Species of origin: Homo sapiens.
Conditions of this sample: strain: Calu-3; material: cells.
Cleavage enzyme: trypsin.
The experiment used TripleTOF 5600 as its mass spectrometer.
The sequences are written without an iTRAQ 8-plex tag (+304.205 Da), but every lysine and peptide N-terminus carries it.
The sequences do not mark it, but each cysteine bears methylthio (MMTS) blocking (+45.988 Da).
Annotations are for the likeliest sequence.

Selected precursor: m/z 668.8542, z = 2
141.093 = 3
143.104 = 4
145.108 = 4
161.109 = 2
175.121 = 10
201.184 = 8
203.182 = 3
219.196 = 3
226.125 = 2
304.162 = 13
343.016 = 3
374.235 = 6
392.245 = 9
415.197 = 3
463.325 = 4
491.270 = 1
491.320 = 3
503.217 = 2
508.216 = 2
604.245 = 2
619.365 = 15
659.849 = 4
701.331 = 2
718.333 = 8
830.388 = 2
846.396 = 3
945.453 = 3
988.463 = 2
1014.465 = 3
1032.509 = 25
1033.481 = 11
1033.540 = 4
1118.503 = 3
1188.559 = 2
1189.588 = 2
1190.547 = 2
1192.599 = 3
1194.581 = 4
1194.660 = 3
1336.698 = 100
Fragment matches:
- y1, 175.12
- y2, 304.16
- b1, 392.25
- y3-H2O, 415.20
- a2, 463.33
- b2, 491.32
- y4-NH3, 503.22
- b3, 619.37
- prec-H2O^2+, 659.85
- y6, 718.33
- y7, 846.40
- y8, 945.45
- b7, 1033.54
- prec, 1336.70
Peptide candidates:
- SVQPTSEER: 99%
Molecular formula: C48[13C]7H93N16[15N]O21 | Backbone bonds with an ion: 5 of 8 | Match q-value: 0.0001 | Organism: Homo sapiens | Measured neutral mass: 1335.694 Da